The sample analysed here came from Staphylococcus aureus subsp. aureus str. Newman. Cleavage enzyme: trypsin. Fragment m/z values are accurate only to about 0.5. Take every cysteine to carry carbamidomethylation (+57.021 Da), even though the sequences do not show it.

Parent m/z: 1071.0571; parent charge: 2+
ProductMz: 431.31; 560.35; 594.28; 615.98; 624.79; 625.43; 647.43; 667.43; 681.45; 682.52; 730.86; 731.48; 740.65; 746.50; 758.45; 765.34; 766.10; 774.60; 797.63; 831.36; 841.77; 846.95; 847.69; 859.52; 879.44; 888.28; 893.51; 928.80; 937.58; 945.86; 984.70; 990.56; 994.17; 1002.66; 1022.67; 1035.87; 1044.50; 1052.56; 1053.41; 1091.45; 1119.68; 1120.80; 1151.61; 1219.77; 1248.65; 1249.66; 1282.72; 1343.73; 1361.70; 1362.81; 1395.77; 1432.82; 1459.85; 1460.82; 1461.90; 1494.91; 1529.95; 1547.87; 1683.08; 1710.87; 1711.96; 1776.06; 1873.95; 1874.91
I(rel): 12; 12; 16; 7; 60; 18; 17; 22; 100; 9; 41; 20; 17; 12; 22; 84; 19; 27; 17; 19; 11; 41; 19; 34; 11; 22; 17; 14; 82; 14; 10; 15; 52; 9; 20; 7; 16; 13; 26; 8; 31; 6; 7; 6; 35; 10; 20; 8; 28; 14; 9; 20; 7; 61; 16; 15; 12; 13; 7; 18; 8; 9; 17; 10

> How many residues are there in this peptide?
The peptide is 17 residues long.

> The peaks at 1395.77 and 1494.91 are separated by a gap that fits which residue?
Taking the difference yields 99.14, in agreement with valine (V), residue mass 99.07.

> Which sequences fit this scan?
HIDR[+10.0083]DVIMEELVSYYLK[+8.0142]
Match probability: 99%
Other candidates: nothing close

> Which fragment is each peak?
681.45 -> y5, 937.58 -> b15^2+, 1460.82 -> b12, 624.79 -> b10^2+, 994.17 -> b16^2+, 730.86 -> b12^2+, 1248.65 -> b10, 859.52 -> b7, 1119.68 -> b9, 1361.70 -> b11, 774.60 -> b13^2+, 1282.72 -> y10, 1432.82 -> a12, 1022.67 -> y8, 1710.87 -> b14, 1873.95 -> b15, 893.51 -> y7, 647.43 -> b5, 1461.90 -> b12 13C, 594.28 -> y4, 990.56 -> b8, 1494.91 -> y12, 1362.81 -> b11 13C, 1547.87 -> b13, 746.50 -> b6, 431.31 -> y3, 560.35 -> b9^2+, 1249.66 -> b10 13C, 1874.91 -> b15 13C, 682.52 -> y5 13C, 1776.06 -> y14, 1002.66 -> y16^2+, 1395.77 -> y11, 1711.96 -> b14 13C, 1343.73 -> b11-H2O, 615.98 -> b10-H2O^2+, 1151.61 -> y9, 1120.80 -> b9 13C